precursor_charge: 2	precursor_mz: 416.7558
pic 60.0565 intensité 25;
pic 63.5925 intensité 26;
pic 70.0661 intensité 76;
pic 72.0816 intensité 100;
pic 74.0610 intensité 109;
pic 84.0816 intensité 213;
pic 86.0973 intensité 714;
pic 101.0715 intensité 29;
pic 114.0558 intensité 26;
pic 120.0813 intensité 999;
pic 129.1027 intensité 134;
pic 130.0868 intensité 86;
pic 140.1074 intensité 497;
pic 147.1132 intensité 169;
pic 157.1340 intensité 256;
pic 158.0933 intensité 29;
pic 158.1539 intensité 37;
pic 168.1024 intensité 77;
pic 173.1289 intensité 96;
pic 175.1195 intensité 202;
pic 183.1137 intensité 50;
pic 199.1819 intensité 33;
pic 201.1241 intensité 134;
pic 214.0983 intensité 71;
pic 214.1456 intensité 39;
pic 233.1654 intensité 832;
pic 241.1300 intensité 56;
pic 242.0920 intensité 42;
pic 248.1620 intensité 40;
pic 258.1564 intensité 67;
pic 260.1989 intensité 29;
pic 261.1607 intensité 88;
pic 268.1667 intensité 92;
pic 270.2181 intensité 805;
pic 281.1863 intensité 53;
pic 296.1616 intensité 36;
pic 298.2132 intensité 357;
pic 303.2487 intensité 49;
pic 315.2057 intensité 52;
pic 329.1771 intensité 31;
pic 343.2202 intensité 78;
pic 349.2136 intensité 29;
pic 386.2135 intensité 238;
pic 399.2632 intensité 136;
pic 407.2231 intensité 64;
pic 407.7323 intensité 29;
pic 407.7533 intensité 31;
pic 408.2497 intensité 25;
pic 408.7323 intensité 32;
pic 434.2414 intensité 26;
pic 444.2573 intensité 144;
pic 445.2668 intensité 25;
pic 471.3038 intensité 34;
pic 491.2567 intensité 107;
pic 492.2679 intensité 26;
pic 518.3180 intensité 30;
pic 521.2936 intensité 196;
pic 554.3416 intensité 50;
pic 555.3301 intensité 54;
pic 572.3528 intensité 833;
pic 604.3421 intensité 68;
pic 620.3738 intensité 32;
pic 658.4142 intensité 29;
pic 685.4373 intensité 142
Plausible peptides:
1. FITRPAK, confident
Formula: C39H65N11O9; Share of listed intensity explained: 53%; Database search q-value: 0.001; From protein: WD repeat-containing protein 18 (WDR18, Q9BV38); Protein positions: 426-432; Precursor neutral mass: 831.497 Da
Fragment ions:
pic 60.0565 intensité 25 ?;
pic 63.5925 intensité 26 ?;
pic 70.0661 intensité 76 P immonium;
pic 72.0816 intensité 100 ?;
pic 74.0610 intensité 109 T immonium;
pic 84.0816 intensité 213 K-NH3 immonium;
pic 86.0973 intensité 714 L/I immonium;
pic 101.0715 intensité 29 ?;
pic 114.0558 intensité 26 ?;
pic 120.0813 intensité 999 F immonium;
pic 129.1027 intensité 134 y1-H2O;
pic 130.0868 intensité 86 y1-NH3;
pic 140.1074 intensité 497 ?;
pic 147.1132 intensité 169 y1;
pic 157.1340 intensité 256 ?;
pic 158.0933 intensité 29 ?;
pic 158.1539 intensité 37 ?;
pic 168.1024 intensité 77 ?;
pic 173.1289 intensité 96 ?;
pic 175.1195 intensité 202 ?;
pic 183.1137 intensité 50 ?;
pic 199.1819 intensité 33 ?;
pic 201.1241 intensité 134 y2-NH3;
pic 214.0983 intensité 71 ?;
pic 214.1456 intensité 39 ?;
pic 233.1654 intensité 832 a2;
pic 241.1300 intensité 56 ?;
pic 242.0920 intensité 42 ?;
pic 248.1620 intensité 40 ?;
pic 258.1564 intensité 67 internal TR;
pic 260.1989 intensité 29 ?;
pic 261.1607 intensité 88 b2;
pic 268.1667 intensité 92 ?;
pic 270.2181 intensité 805 ?;
pic 281.1863 intensité 53 ?;
pic 296.1616 intensité 36 ?;
pic 298.2132 intensité 357 ?;
pic 303.2487 intensité 49 ?;
pic 315.2057 intensité 52 y3;
pic 329.1771 intensité 31 ?;
pic 343.2202 intensité 78 y6++;
pic 349.2136 intensité 29 ?;
pic 386.2135 intensité 238 ?;
pic 399.2632 intensité 136 ?;
pic 407.2231 intensité 64 ?;
pic 407.7323 intensité 29 ?;
pic 407.7533 intensité 31 precursor-H2O++;
pic 408.2497 intensité 25 ?;
pic 408.7323 intensité 32 ?;
pic 434.2414 intensité 26 ?;
pic 444.2573 intensité 144 ?;
pic 445.2668 intensité 25 ?;
pic 471.3038 intensité 34 y4;
pic 491.2567 intensité 107 ?;
pic 492.2679 intensité 26 ?;
pic 518.3180 intensité 30 ?;
pic 521.2936 intensité 196 ?;
pic 554.3416 intensité 50 y5-H2O;
pic 555.3301 intensité 54 y5-NH3;
pic 572.3528 intensité 833 y5;
pic 604.3421 intensité 68 ?;
pic 620.3738 intensité 32 ?;
pic 658.4142 intensité 29 ?;
pic 685.4373 intensité 142 y6

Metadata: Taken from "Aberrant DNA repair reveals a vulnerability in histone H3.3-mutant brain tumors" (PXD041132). Sample origin: Homo sapiens. Experimental condition: strain: U2OS; material: cells (histone gel bands from total extract). Enzyme: trypsin. Tandem mass spectra were obtained on Q Exactive HF by means of HCD fragmentation.